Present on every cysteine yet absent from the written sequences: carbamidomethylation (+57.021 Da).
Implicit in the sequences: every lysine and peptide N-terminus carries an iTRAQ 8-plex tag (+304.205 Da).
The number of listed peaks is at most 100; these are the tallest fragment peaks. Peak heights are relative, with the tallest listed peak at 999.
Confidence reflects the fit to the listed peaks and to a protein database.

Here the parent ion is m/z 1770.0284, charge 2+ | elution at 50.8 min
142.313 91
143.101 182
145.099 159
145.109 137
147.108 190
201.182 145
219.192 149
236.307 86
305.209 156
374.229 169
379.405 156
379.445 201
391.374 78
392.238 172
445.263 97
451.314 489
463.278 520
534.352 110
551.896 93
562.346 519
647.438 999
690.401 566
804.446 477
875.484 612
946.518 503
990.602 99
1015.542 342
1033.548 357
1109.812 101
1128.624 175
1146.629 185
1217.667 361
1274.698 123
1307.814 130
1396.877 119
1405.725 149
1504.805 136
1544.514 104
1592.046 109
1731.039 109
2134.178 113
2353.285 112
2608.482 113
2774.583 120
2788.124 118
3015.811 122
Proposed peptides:
  SAVQNAASIAGMVLTTEALVVEKPVK - firm, 99%
PTMs: only the fixed ones
Chemical formula: C136[13C]21H272N39[15N]3O46S
Theoretical neutral mass: 3538.0572 Da
Error: -4.2 ppm
Bond coverage: 15 of 25
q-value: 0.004
Source protein: Chaperonin GroEL (groEL2, B0JMZ9)
Protein positions: 504-529
Taxon: Microcystis aeruginosa
Ions assigned:
647.438: y3
875.484: b6
690.401: b4
463.278: b2
562.346: b3
946.518: b7
451.314: y1
804.446: b5
1217.667: b10
1033.548: b8
1015.542: b8-H2O
1146.629: b9
1128.624: b9-H2O
392.238: b1
305.209: tag ion
1405.725: b12
1504.805: b13
1274.698: b11
534.352: a3
445.263: b2-H2O

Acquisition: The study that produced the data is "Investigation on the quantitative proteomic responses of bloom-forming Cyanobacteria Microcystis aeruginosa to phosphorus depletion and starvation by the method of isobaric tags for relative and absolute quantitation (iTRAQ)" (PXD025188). The sample comes from Microcystis aeruginosa. The sample: strain: FACHB-905; material: cells; medium: BG-11 with varied phosphorus; time: 7 days; mixed conditions: phosphorus 5.4 mg/L (2 replicates), 0.054 mg/L (3 replicates), 0 mg/L (3 replicates); fraction: SCX fraction 9. The sample was digested using trypsin. MS2 spectra: HCD, acquired on Q Exactive HF.